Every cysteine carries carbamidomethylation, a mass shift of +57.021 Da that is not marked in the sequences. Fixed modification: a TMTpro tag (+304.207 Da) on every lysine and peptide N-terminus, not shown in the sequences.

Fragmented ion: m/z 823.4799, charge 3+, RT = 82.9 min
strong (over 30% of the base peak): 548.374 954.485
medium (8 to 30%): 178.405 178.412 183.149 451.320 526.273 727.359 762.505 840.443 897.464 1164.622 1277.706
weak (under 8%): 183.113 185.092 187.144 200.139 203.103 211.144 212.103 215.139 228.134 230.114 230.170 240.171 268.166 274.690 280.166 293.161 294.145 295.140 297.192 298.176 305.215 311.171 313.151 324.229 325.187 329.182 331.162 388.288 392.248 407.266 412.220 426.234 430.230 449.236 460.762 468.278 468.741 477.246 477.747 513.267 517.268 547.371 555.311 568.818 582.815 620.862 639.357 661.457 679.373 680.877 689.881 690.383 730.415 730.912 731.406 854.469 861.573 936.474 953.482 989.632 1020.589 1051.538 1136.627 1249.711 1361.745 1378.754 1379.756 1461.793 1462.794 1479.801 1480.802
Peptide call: SYGDLGGPIITTQVTIPK
Confidence: confident, 99%
Other possibilities: none
Modified residues: only the fixed ones; Chemical formula: C100[13C]14H188N22[15N]4O33; Calculated mass: 2467.4183 Da; Share of listed intensity explained: 72%; Bond coverage: 16 of 17; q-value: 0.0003; From protein: Heterogeneous nuclear ribonucleoprotein K (HNRNPK, P61978); Species: Homo sapiens; Observed mass: 2467.418 Da; Cleavage: one end was not made by the enzyme
Fragment matches: 451.320 y(1); 548.374 y(2); 274.690 y(2)(2+); 661.457 y(3); 762.505 y(4); 861.573 y(5); 989.632 y(6); 392.248 b(1); 555.311 b(2); 727.359 b(4); 840.443 b(5); 897.464 b(6); 954.485 b(7); 1051.538 b(8); 1164.622 b(9); 1277.706 b(10); 1378.754 b(11); 1479.801 b(12); 936.474 b(7)-H2O; 1461.793 b(12)-H2O; 1136.627 a(9); 1249.711 a(10); 183.149 int PI-CO; 185.092 int TT-H2O; 187.144 int IT-CO; 200.139 int QV-CO; 203.103 int TT; 211.144 int PI; 212.103 int GGP; 215.139 int IT; 228.134 int QV; 230.114 int TQ; 268.166 int GPI; 311.171 int TQV-H2O; 313.151 int TTQ-H2O; 324.229 int PII; 325.187 int LGGP; 329.182 int TQV; 331.162 int TTQ; 430.230 int TTQV; 305.215 whole tag; 1379.756 b(11) 13C; 1462.794 b(12)-H2O 13C; 1480.802 b(12) 13C

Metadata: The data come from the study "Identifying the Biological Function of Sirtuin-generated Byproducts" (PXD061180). Sample organism: Homo sapiens. Experimental condition: strain: HCT116; material: cell lysate; extract: soluble fraction after 48-58 °C heat gradient; multiplexed treatments: water control, O-acetyl-ADP-ribose, ADP-ribose, nicotinamide, NAD, AMP (1 mM each). Proteolysis was carried out with trypsin. Run on Orbitrap Fusion Lumos, fragmented with HCD.